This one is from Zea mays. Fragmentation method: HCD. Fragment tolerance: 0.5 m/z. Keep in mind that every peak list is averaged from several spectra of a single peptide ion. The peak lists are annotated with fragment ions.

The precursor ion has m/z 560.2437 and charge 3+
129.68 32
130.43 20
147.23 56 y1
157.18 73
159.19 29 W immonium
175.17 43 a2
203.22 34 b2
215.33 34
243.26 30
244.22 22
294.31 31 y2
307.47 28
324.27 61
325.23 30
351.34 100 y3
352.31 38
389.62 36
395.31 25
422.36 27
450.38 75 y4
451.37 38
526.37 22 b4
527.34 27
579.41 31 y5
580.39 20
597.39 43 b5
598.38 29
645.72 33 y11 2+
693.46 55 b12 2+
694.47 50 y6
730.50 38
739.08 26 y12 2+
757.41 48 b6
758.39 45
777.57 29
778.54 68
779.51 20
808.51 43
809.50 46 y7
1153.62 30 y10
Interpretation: SDWHAC[Carbamidomethyl]LDN[Deamidated]EVGFK
Reliability: high
PTMs: carbamidomethylation on C6 and deamidation on N9; Elemental formula: C73H103N19O25S; Calculated mass: 1677.7093 Da; Bond coverage: 12 of 13